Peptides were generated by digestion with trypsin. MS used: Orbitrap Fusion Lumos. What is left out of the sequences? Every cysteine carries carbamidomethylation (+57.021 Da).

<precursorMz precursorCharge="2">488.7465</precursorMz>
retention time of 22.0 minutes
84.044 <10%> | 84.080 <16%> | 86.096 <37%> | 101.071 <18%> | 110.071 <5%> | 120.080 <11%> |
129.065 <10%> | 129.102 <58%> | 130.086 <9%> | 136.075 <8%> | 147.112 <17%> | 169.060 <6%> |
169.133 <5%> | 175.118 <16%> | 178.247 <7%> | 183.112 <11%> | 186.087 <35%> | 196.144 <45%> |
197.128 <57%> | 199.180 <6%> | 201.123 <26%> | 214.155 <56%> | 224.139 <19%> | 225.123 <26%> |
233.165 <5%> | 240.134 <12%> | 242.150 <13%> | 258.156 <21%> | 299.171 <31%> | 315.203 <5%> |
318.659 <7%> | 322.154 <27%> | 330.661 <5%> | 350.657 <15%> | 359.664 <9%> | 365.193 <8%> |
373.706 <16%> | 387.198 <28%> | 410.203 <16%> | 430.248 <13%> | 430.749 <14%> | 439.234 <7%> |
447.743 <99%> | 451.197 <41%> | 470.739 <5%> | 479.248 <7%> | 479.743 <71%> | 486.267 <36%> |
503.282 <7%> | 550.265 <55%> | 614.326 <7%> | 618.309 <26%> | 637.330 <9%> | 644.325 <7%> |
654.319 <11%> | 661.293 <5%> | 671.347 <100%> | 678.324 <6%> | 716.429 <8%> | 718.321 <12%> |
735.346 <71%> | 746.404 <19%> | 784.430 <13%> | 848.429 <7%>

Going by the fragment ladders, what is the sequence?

From precursor m/z 488.7465 and charge 2+, the neutral mass comes to 975.478 Da.

Reading the y ions from the C-terminus, with water plus a proton (19.018) as the start:
y1 175.118: +156.100 = R
y2 322.154: +147.036 = M(+15.99)
y3 451.197: +129.043 = E
y4 550.265: +99.068 = V
y5 678.324: +128.059 = Q
y6 735.346: +57.022 = G
y7 848.429: +113.083 = L/I
The gap from the last y ion to the whole peptide (MH+) is 128.06, which corresponds to Q

The b ions, taken from the N-terminus, build up from a proton (1.007):
b2 242.150: +241.143 = a gap that may be L/I + Q (this step gives no order)
b3 299.171: +57.021 = G

The match is QLGQVEM(ox)R (calculated mass 975.481 Da). The steps do not tell L from I, so the letters chosen there are not shown by the ladders.

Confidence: 0.99
Labelled peaks: 84.044 is imm(E-H2O), 86.096 is imm(L/I), 101.071 is a1, 175.118 is y1, 214.155 is a2, 224.139 is b2-H2O, 225.123 is b2-NH3, 242.150 is b2, 258.156 is y2-CH4SO, 299.171 is b3, 322.154 is y2, 330.661 is y5-H2O^2, 359.664 is y6-NH3^2, 387.198 is y3-CH4SO, 410.203 is b4-NH3, 451.197 is y3, 479.743 is prec-H2O^2, 486.267 is y4-CH4SO, 550.265 is y4, 614.326 is y5-CH4SO, 637.330 is b6-H2O, 661.293 is y5-NH3, 671.347 is y6-CH4SO, 678.324 is y5, 718.321 is y6-NH3, 735.346 is y6, 784.430 is y7-CH4SO, 848.429 is y7